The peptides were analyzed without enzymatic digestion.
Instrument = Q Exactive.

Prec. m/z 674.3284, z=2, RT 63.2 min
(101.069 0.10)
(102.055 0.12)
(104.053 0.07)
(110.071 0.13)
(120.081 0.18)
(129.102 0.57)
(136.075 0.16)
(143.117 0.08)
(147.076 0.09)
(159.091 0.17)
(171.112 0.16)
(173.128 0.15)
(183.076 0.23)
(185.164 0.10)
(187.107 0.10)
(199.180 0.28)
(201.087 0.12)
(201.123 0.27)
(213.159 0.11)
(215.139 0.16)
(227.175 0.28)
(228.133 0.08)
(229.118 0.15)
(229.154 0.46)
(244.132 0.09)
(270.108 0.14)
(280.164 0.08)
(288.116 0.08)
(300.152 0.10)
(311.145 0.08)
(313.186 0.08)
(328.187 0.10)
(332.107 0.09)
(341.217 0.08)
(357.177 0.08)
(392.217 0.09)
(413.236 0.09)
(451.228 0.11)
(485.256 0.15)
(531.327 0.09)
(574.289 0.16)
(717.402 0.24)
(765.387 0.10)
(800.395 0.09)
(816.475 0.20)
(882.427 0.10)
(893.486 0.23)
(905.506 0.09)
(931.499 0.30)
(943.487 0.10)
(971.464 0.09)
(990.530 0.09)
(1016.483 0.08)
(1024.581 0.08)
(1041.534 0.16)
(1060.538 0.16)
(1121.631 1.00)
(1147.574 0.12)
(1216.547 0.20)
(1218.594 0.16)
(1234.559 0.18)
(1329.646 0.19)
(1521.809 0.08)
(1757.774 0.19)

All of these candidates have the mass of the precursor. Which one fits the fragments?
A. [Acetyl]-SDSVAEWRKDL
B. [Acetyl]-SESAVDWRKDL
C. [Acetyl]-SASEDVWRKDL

The answer is C. b and y ions with a match: 5 for A, 5 for B and 11 for C.

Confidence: very high
Annotation: 931.499 y7, 717.402 y5, 183.076 b2-H2O, 1216.547 b10, 816.475 y6, 159.091 imm. W, 1060.538 y8, 574.289 y9^2+, 1218.594 y10, 229.118 y2-H2O, 270.108 b3-H2O, 201.087 b2, 1147.574 y9, 102.055 a1, 531.327 y4, 332.107 internal SED, 288.116 b3